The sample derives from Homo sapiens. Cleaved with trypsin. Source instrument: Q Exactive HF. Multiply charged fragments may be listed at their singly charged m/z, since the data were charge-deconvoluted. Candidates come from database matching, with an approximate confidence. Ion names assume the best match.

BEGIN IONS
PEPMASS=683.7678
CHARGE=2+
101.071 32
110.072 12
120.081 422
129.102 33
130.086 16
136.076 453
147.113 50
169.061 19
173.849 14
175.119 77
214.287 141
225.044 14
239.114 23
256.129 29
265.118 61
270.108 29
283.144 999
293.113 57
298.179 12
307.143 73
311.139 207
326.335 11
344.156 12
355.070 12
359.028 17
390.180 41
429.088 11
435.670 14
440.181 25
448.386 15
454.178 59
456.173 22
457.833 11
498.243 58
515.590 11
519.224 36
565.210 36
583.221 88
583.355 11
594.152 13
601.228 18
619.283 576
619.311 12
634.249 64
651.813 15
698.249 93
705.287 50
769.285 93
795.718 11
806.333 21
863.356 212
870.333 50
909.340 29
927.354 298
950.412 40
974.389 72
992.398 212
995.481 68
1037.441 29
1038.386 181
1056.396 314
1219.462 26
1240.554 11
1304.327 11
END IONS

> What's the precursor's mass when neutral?
Computed: 1365.521 Da. Method: (m/z − 1.00728) × 2.

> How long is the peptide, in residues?
A total of 11 residues.

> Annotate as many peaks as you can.
147.113: y1 +K
307.143: y2 +C[Carbamidomethyl]
454.178: y3 +M[Oxidation]
583.221: y4 +E
698.249: y5 +D
769.285: y6 +A
870.333: y7 +T
435.670: y7^2+
927.354: y8 +G
1056.396: y9 +E
1219.462: y10 +Y
311.139: b2 +FY
440.181: b3 +E
129.102: y1-H2O
130.086: y1-NH3
390.180: y3-CH4SO
519.224: y4-CH4SO
565.210: y4-H2O
634.249: y5-CH4SO
705.287: y6-CH4SO
806.333: y7-CH4SO
863.356: y8-CH4SO
909.340: y8-H2O
992.398: y9-CH4SO
1038.386: y9-H2O
601.228: y10-H2O^2+
283.144: a2
265.118: YE-CO internal
293.113: YE internal
120.081: Imm-F
136.076: Imm-Y

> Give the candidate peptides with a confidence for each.
FYEGTADEM[Oxidation]C[Carbamidomethyl]K
Confidence: high

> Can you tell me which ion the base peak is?
The ion at m/z 283.144 is a2, corresponding to the first 2 residues (FY), charge 1+, minus CO.

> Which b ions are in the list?
b2 and b3.